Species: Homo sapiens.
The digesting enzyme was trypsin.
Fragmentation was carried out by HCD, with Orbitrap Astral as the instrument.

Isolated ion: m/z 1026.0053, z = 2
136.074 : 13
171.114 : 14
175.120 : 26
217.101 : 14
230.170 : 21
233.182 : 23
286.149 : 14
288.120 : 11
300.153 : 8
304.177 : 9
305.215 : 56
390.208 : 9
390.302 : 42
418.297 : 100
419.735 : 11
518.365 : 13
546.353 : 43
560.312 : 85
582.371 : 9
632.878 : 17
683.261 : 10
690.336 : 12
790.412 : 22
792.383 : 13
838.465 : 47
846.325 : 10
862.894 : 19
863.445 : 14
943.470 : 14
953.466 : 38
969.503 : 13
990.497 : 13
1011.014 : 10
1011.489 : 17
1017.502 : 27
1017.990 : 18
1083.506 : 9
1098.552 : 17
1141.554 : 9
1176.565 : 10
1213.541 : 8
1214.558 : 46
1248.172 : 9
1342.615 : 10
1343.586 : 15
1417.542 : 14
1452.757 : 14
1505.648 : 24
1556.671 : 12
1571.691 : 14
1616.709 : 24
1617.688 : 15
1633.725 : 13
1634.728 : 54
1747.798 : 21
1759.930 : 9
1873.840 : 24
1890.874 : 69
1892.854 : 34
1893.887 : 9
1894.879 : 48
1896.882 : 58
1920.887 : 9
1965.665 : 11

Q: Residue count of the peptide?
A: 14 residues in total.

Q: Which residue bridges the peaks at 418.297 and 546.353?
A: The observed gap, 128.056, agrees with the residue mass of glutamine (Q), 128.059.

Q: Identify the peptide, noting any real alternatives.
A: [TMTpro]-IQYEMEYTEGISQR (99%)

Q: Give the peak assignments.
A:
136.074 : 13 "Imm-Y"
171.114 : 14 "internal GI"
175.120 : 26 "y1"
217.101 : 14 "n/a"
230.170 : 21 "n/a"
233.182 : 23 "n/a"
286.149 : 14 "y2-NH3"
288.120 : 11 "internal TEG"
300.153 : 8 "internal EGI"
304.177 : 9 "n/a"
305.215 : 56 "intact tag"
390.208 : 9 "y3"
390.302 : 42 "a1"
418.297 : 100 "b1"
419.735 : 11 "n/a"
518.365 : 13 "a2"
546.353 : 43 "b2"
560.312 : 85 "y5"
582.371 : 9 "n/a"
632.878 : 17 "n/a"
683.261 : 10 "n/a"
690.336 : 12 "n/a"
790.412 : 22 "y7"
792.383 : 13 "n/a"
838.465 : 47 "b4"
846.325 : 10 "n/a"
862.894 : 19 "n/a"
863.445 : 14 "n/a"
943.470 : 14 "n/a"
953.466 : 38 "y8"
969.503 : 13 "b5"
990.497 : 13 "n/a"
1011.014 : 10 "n/a"
1011.489 : 17 "n/a"
1017.502 : 27 "prec-NH3²⁺"
1017.990 : 18 "n/a"
1083.506 : 9 "n/a"
1098.552 : 17 "b6"
1141.554 : 9 "n/a"
1176.565 : 10 "n/a"
1213.541 : 8 "y10"
1214.558 : 46 "n/a"
1248.172 : 9 "n/a"
1342.615 : 10 "y11"
1343.586 : 15 "n/a"
1417.542 : 14 "n/a"
1452.757 : 14 "n/a"
1505.648 : 24 "y12"
1556.671 : 12 "n/a"
1571.691 : 14 "n/a"
1616.709 : 24 "y13-NH3"
1617.688 : 15 "n/a"
1633.725 : 13 "y13"
1634.728 : 54 "n/a"
1747.798 : 21 "n/a"
1759.930 : 9 "n/a"
1873.840 : 24 "n/a"
1890.874 : 69 "n/a"
1892.854 : 34 "n/a"
1893.887 : 9 "n/a"
1894.879 : 48 "n/a"
1896.882 : 58 "n/a"
1920.887 : 9 "n/a"
1965.665 : 11 "n/a"

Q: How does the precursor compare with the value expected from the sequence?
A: Calculated m/z 1026.0074 implies an error of -2.0 ppm.

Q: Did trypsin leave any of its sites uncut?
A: It has none.

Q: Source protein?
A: Mitochondrial fission factor (MFF, Q9GZY8), residues 33 to 46.

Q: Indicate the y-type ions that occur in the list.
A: y1, y3, y5, y7, y8, y10, y11, y12 and y13.